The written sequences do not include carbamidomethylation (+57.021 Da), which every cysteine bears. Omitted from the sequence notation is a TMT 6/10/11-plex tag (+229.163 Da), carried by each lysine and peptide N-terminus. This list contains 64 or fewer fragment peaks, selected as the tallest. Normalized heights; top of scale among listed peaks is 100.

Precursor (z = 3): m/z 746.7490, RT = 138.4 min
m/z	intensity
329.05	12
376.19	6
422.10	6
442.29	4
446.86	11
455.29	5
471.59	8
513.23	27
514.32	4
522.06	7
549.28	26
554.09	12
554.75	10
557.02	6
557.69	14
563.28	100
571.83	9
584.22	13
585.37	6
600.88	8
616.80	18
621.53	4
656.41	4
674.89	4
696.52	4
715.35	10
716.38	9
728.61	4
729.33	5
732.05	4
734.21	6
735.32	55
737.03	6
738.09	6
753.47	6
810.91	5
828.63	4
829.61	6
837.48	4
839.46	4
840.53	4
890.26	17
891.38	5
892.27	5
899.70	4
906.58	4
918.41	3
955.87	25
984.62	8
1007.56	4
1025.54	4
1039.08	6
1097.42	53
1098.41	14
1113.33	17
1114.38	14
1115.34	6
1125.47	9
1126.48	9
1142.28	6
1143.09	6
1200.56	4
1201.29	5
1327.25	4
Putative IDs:
#1 GLALPASAQSPSTLDSALGPR [99%]
Theoretical neutral mass: 2237.2219 Da
Mass error: +1.5 ppm
Intensity explained: 40%
Protein: Centrosomal protein of 131 kDa (Cep131, Q62036)
Protein positions: 135-155
Organism: Mus musculus
Neutral mass: 2237.225 Da
Residues the ladder does not order: G1-L4, P5-S7, A8-Q9, P11-L14, D15-S16, G19-R21
Identified fragments:
- 329.05: y3
- 442.29: y4
- 513.23: y5
- 514.32: y5 M+1
- 554.09: b10-H2O^2
- 557.69: y11^2
- 563.28: b10^2
- 584.22: b4
- 585.37: b4 M+1
- 600.88: y12^2
- 715.35: y7
- 839.46: b7
- 955.87: b18^2
- 1113.33: y11
- 1114.38: y11 M+1
- 1125.47: b10
- 1200.56: y12

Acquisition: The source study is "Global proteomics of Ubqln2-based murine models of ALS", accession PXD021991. Species listed for the study: Homo sapiens and Mus musculus. Digestion enzyme: trypsin. The peptide ions were fragmented by CID. MS2 resolution: low (0.5 m/z tolerance).